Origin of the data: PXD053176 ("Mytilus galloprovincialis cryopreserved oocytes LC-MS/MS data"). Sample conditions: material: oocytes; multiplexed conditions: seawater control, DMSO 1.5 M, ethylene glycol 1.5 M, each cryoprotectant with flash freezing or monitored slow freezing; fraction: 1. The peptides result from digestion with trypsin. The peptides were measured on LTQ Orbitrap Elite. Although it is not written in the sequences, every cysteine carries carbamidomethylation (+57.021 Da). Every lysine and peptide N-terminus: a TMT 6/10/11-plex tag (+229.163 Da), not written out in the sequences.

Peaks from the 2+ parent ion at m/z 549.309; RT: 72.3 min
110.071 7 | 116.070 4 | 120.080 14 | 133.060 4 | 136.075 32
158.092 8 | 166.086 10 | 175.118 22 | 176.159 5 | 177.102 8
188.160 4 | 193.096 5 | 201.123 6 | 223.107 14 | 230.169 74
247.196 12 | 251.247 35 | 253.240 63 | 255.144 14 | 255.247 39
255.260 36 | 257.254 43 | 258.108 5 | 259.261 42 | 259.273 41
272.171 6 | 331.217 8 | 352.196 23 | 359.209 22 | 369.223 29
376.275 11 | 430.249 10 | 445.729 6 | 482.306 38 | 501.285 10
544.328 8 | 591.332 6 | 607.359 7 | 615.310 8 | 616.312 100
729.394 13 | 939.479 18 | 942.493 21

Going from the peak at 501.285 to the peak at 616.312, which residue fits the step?
It works out to 115.027, which fits aspartate (D) (residue mass 115.027).

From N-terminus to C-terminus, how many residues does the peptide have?
Residues: 8.

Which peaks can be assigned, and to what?
175.118 is y1, 272.171 is y2, 369.223 is y3, 482.306 is y4, 359.209 is b1, 430.249 is b2, 501.285 is b3, 616.312 is b4, 729.394 is b5, 158.092 is y1-NH3, 255.144 is y2-NH3, 352.196 is y3-NH3, 331.217 is a1, 258.108 is int AAD, 230.169 is cleaved tag

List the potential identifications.
EAADIPPR, 99%

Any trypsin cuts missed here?
Missed sites: 0.

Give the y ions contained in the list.
y1, y2, y3 and y4.